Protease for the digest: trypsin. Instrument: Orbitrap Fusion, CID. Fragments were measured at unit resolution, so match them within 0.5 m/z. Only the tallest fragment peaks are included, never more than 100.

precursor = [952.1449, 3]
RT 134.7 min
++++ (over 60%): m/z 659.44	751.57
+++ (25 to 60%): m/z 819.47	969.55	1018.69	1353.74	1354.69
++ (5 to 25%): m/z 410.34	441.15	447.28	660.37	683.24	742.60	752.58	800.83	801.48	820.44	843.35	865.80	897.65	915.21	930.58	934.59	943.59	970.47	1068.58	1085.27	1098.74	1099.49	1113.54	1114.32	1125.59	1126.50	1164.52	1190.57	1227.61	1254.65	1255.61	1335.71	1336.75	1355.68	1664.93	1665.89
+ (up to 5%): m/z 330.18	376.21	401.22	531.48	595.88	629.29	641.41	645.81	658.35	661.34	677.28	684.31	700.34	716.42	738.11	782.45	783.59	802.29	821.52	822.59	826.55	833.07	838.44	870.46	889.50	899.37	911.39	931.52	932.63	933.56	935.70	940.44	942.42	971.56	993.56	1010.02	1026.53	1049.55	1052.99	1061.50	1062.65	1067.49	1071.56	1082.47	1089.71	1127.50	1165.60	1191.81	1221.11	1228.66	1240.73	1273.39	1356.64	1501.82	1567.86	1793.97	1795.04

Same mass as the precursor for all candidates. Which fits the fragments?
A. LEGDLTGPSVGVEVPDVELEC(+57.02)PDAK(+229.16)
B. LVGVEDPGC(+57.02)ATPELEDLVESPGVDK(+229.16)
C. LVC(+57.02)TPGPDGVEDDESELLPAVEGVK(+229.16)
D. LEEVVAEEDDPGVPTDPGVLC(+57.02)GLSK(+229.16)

A, that is, LEGDLTGPSVGVEVPDVELEC(+57.02)PDAK(+229.16).

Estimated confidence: almost certain
Annotated peaks:
ion	m/z
y2+	447.28
y4+	659.44
y5+	819.47
y5++	410.34
y7+	1061.50
y8+	1190.57
y8++	595.88
y11+	1501.82
y11++	751.57
y12++	800.83
y13++	865.80
y14++	915.21
y15++	943.59
y18++	1085.27
y19++	1113.54
y20++	1164.52
b6+	629.29
b9+	870.46
b10+	969.55
b11+	1026.53
b12+	1125.59
b13+	1254.65
b14+	1353.74
b17+	1664.93
b17++	833.07
b18+	1793.97
b18++	897.65
b20++	1018.69
b21++	1098.74
y4-H2O+	641.41
y6-H2O+	930.58
b14-H2O+	1335.71
a7+	658.35
y4+ 13C	660.37
y5+ 13C	820.44
b10+ 13C	970.47
y7+ 13C	1062.65
b12+ 13C	1126.50
b13+ 13C	1255.61
b14+ 13C	1354.69
b17+ 13C	1665.89
b18+ 13C	1795.04